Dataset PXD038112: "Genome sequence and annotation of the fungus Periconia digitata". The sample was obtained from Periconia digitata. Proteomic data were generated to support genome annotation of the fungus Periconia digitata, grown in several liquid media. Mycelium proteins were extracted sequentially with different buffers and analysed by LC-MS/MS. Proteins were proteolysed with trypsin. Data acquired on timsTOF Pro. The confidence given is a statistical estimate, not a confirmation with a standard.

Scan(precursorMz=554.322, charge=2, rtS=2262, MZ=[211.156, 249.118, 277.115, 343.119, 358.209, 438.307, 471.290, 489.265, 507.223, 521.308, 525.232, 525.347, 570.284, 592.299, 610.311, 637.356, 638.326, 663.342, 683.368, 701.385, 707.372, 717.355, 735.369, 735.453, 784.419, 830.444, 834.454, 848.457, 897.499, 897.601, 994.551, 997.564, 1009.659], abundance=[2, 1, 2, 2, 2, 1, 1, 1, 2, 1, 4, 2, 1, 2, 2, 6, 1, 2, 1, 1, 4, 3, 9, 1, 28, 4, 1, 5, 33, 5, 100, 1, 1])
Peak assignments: y5 637.356; y6 +F 784.419; y7 +L 897.499; y8 +P 994.551; b4 471.290; b6 +ET 701.385; b7 +F 848.457; y8-NH3++ 489.265; b6-H2O 683.368; b7-H2O 830.444; internal FE 277.115; internal PLF 358.209; internal FETF 525.232; internal PLFETF 735.369
Proposed sequence: IPLFETFIK, probability 0.99
PTMs: none
Matched intensity: 86%
Protein: PCI domain-containing protein (PDIGIT_LOCUS12183, A0A9W4UPF7)
Order not shown by the fragments: E5-T6, I8-K9